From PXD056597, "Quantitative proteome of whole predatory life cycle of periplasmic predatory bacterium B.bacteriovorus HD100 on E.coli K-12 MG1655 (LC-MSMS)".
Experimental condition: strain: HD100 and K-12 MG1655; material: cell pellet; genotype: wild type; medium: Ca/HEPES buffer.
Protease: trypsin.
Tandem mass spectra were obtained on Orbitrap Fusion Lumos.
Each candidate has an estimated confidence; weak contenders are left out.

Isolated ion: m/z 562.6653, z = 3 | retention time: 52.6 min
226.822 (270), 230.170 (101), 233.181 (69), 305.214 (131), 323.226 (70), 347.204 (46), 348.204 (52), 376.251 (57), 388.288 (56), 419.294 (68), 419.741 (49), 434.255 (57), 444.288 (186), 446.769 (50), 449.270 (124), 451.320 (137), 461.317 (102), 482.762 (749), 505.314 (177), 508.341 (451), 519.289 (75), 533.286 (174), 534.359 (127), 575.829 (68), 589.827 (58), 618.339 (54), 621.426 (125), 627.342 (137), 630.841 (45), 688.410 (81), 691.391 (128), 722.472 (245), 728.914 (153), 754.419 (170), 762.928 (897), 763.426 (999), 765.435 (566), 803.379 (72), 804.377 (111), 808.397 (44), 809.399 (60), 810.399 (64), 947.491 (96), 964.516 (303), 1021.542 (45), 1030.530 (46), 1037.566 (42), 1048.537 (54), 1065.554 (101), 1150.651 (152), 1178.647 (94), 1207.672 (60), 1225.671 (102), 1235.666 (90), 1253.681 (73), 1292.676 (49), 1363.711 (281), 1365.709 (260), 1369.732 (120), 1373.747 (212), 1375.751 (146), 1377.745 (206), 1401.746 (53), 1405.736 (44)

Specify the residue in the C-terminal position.
K, lysine.

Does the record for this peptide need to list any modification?
Yes, specifically a TMTpro tag on the N-terminus and a TMTpro tag on K10.

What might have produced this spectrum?
[+304.2071]-RPFSGDTLGK[+304.2071]
Confidence in the match: 99%

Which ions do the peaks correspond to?
ion	m/z
y1	451.32
y2	508.34
y3	621.43
y4	722.47
y9	1225.67
b1	461.32
b6	964.52
b6++	482.76
b7++	533.29
b8	1178.65
b8++	589.83
b9	1235.67
b9++	618.34
y9-H2O	1207.67
b3-NH3	688.41
b6-NH3	947.49
b7-NH3	1048.54
a8	1150.65
cleaved tag	305.21

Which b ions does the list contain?
b1, b6, b7, b8 and b9.

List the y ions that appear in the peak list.
y1, y2, y3, y4 and y9.